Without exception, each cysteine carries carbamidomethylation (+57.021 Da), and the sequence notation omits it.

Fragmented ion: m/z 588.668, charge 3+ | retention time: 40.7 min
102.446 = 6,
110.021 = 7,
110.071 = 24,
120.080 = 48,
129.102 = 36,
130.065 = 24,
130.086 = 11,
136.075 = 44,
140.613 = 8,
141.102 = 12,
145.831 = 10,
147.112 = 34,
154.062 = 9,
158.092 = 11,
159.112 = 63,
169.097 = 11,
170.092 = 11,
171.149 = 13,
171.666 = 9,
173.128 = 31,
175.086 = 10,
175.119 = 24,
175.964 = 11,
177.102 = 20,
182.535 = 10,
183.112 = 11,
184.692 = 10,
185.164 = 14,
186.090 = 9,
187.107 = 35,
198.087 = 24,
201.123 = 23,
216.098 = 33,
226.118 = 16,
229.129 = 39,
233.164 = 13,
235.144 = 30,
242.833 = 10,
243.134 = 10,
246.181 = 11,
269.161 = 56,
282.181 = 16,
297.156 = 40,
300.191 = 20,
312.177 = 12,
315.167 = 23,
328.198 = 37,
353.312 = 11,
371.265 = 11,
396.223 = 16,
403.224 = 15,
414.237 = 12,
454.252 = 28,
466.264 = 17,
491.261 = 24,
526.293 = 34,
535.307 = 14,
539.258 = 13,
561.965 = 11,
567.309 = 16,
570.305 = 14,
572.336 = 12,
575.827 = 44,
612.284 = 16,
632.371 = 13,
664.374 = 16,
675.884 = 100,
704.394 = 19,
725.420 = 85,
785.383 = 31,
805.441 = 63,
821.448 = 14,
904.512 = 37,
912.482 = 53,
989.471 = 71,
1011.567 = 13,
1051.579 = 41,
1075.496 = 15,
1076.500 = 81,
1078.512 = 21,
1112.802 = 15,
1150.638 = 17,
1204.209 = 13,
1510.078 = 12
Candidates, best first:
1. GGTVVSIVFVTHIAAHR	99%
Calculated monoisotopic mass: 1762.9842 Da | Intensity explained: 40% | Species: Prevotella intermedia | Order not fixed by the main ion series: G1-T3, H12-I13
Fragment assignments: y12^2 = 675.884, y13^2 = 725.420, y7 = 805.441, imm(F) = 120.080, y10^2 = 575.827, y9 = 1051.579, b4-H2O = 297.156, y8 = 904.512, y9^2 = 526.293, b3 = 216.098, y4 = 454.252, b3-H2O = 198.087, y1 = 175.119, imm(H) = 110.071, b4 = 315.167, internal TVV = 300.191, y6 = 704.394, y10 = 1150.638, b5-H2O = 396.223, y10-NH3^2 = 567.309, internal TVV-H2O = 282.181, y7^2 = 403.224, y11^2 = 632.371, y2 = 312.177, b5 = 414.237, y1-NH3 = 158.092

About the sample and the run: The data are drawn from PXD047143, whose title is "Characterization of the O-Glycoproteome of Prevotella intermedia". The sample comes from Prevotella intermedia ATCC 25611 = DSM 20706. Proteins were cut into peptides with trypsin. Which instrument? Orbitrap Fusion Lumos.